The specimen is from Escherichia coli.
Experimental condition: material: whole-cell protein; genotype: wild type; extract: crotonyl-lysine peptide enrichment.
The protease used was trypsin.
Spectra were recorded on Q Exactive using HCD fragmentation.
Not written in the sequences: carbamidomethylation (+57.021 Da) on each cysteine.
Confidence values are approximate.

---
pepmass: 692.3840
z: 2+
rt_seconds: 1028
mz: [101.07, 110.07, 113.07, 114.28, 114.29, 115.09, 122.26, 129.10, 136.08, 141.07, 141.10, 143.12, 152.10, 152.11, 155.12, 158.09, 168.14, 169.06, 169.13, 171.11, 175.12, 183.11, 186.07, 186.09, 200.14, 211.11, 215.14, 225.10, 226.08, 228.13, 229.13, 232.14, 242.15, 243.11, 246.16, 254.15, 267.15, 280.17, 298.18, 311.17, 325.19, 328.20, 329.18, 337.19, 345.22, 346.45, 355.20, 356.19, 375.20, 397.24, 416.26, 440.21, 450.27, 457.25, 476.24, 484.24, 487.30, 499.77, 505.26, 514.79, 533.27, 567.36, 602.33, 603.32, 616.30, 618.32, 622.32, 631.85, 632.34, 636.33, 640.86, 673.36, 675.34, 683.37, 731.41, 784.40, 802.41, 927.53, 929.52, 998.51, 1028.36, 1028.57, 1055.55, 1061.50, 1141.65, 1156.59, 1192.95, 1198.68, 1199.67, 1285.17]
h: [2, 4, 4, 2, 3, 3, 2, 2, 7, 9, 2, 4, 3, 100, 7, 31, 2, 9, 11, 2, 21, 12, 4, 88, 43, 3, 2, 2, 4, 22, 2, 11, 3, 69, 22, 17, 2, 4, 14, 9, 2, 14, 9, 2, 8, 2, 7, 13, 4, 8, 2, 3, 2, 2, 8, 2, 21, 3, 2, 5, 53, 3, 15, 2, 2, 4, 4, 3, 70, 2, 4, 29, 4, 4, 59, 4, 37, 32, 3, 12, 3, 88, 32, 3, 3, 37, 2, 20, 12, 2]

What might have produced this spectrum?
- NAGITK(cr)VVGTEAR (confidence 99%)

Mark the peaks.
143.12 (int. GI-CO), 158.09 (a2), 169.06 (b2-NH3), 171.11 (int. GI), 175.12 (y1), 186.09 (b2), 215.14 (int. IT), 225.10 (b3-H2O), 226.08 (b3-NH3), 229.13 (y2-NH3), 242.15 (int. AGI), 243.11 (b3), 246.16 (y2), 280.17 (int. TK(cr)-H2O), 298.18 (int. TK(cr)), 328.20 (a4), 356.19 (b4), 375.20 (y3), 397.24 (int. TK(cr)V), 440.21 (b5-NH3), 457.25 (b5), 476.24 (y4), 514.79 (y9 2+), 533.27 (y5), 632.34 (y6), 636.33 (b6-NH3), 683.37 (p-H2O 2+), 731.41 (y7), 927.53 (y8), 1028.57 (y9), 1141.65 (y10), 1198.68 (y11)

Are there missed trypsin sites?
Zero missed sites.

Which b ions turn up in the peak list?
b2, b3, b4 and b5.